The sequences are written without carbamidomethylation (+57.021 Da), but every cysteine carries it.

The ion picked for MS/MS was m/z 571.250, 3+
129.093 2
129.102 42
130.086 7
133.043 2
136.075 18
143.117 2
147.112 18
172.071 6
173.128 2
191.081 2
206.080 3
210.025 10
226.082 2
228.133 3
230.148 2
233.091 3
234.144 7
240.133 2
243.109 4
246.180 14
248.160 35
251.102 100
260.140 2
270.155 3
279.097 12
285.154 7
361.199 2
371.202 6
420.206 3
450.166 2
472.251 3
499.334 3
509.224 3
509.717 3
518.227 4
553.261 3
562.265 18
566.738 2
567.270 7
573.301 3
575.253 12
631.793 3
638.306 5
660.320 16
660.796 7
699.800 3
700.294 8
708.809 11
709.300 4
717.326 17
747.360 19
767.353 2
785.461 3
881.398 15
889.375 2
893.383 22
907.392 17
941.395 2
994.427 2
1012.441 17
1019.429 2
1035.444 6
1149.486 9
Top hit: DYNGLNQCSSTTHSK
ID confidence: very high, 99%
Could also be: none found
Modified residues: only the fixed ones
Share of listed intensity explained: 63%
Bonds covered: 12 of 14
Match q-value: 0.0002
Protein match: Zinc finger protein 195 (ZNF195, O14628)
Protein positions: 200-214
Organism: Homo sapiens
Residues the ladder does not order: D1-Y2, N3-G4
Matched peaks:
129.102	y1-H2O
130.086	y1-NH3
133.043	imm. C(cam)
136.075	imm. Y
147.112	y1
172.071	internal-NG
228.133	internal-LN
234.144	y2
243.109	internal-NQ
251.102	a2
279.097	b2
285.154	internal-NGL
371.202	y3
450.166	b4
472.251	y4
509.224	y9-H2O++
509.717	y9-NH3++
518.227	y9++
566.738	y10-NH3++
573.301	y5
575.253	y10++
631.793	y11++
660.320	y6
708.809	y13-NH3++
717.326	y13++
747.360	y7
889.375	y8-H2O
907.392	y8
1035.444	y9
1149.486	y10

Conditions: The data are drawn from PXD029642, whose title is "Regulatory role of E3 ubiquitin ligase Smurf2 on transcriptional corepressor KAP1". Organism(s): Homo sapiens. Sample details: strain: HEK293T; material: cells; genotype: FLAG-KAP1 overexpression. Digestion was done with trypsin. Instrument: Q Exactive (fragmentation by HCD).